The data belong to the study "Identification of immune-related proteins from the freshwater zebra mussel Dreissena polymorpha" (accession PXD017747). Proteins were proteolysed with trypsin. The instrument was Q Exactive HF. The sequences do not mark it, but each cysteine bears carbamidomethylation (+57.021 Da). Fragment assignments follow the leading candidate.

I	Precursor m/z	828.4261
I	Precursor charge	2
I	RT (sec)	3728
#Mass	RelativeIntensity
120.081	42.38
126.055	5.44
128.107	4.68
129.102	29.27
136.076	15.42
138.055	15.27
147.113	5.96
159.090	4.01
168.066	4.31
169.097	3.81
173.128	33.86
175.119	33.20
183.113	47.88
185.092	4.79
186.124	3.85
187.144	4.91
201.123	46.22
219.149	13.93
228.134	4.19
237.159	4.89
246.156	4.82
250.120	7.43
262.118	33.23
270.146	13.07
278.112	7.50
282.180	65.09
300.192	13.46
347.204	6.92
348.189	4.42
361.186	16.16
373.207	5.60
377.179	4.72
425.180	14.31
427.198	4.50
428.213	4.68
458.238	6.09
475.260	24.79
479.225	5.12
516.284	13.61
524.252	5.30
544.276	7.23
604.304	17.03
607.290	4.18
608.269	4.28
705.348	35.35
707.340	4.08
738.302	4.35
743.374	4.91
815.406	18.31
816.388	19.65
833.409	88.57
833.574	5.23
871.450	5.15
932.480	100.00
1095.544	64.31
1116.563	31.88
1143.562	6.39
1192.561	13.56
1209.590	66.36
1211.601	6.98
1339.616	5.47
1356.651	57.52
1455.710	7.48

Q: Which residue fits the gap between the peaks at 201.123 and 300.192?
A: Peak-to-peak difference 99.069; matches valine (V), residue mass 99.068.

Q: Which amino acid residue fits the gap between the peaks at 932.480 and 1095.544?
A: The spacing comes out at 163.064. That corresponds to tyrosine (Y), residue mass 163.063.

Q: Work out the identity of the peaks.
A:
y_8	932.48
y_10	1209.59
b_3-H2O	282.18
y_9	1095.54
y_11	1356.65
b_2-H2O	183.11
b_2	201.12
immonium F	120.08
a_2	173.13
internal-FN	262.12
y_1	175.12
y_3	361.19
immonium Y	136.08
internal-FNY	425.18
y_10-NH3	1192.56
b_3	300.19
internal-NY	278.11
y_12	1455.71
internal-NY-CO	250.12
b_5-NH3	544.28
y_11-NH3	1339.62
internal-VFNY	524.25
y_2	246.16
b_6-NH3	707.34

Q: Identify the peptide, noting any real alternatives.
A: VTVFNYIDSQKDAR
Confidence: 99%

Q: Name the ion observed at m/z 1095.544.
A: m/z 1095.544 is labelled y_9, which refers to the last 9 residues (YIDSQKDAR), charge 1+.